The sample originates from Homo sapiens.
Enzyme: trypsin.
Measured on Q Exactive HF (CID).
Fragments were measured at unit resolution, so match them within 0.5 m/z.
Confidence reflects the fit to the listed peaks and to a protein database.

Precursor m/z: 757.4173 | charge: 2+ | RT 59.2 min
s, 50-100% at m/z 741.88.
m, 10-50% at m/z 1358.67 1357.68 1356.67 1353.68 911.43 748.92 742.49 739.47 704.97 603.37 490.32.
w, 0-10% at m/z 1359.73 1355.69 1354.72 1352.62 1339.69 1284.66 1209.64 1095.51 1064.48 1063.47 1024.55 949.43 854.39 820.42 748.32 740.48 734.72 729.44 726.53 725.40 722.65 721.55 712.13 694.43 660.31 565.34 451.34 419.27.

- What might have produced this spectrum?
  (tmtpro)-NALGC(cam)ENK(tmtpro)
Confidence: very high
Competing matches: none

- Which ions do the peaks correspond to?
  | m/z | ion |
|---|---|
| 911.43 | y5 |
| 603.37 | b3 |
| 490.32 | b2 |
| 1024.55 | y6 |
| 419.27 | b1 |
| 565.34 | y2 |
| 1095.51 | y7 |
| 949.43 | b6 |
| 1063.47 | b7 |
| 451.34 | y1 |
| 748.32 | precursor-H2O++ |
| 694.43 | y3 |
| 854.39 | y4 |
| 820.42 | b5 |
| 660.31 | b4 |
| 1064.48 | b7 iso1 |